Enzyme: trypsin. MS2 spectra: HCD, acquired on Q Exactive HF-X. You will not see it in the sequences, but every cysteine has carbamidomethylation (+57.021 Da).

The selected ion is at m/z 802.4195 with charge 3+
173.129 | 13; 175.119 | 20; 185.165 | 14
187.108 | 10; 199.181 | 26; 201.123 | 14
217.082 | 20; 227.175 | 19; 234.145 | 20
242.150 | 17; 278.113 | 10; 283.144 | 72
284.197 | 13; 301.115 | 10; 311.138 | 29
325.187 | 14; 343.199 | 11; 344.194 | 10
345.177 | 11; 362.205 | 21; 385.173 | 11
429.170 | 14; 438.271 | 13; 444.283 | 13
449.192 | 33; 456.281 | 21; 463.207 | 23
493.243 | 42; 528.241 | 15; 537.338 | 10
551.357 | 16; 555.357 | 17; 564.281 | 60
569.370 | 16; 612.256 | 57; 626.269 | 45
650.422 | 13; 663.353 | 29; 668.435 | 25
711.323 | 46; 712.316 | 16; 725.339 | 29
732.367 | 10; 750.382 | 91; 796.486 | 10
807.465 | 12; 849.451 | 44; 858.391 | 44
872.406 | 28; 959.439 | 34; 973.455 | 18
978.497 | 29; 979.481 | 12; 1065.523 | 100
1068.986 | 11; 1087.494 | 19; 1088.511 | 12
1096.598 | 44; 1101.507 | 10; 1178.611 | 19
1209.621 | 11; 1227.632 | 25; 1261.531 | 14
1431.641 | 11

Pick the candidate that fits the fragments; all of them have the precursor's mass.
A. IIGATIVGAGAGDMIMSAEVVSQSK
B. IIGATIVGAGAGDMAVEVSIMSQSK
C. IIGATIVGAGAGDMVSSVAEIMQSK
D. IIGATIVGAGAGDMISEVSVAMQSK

IIGATIVGAGAGDMISEVSVAMQSK, listed as D. Ion matches (b and y): 12 for A, 11 for B, 12 for C and 18 for D.

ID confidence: very strong, 99%
Labelled peaks: internal IS-CO 173.129; internal VS 187.108; a2 199.181; internal IS 201.123; internal SE 217.082; b2 227.175; y2 234.145; internal IGA 242.150; b3 284.197; internal GAGD 301.115; internal IGAT 343.199; y3-H2O 344.194; y3-NH3 345.177; y3 362.205; b5-H2O 438.271; b5 456.281; y4 493.243; b6-H2O 551.357; y5 564.281; b6 569.370; b7-H2O 650.422; y6 663.353; b7 668.435; y7-H2O 732.367; y7 750.382; b9 796.486; y8 849.451; y9 978.497; y10 1065.523; b13 1096.598; y11 1178.611; b14-H2O 1209.621; b14 1227.632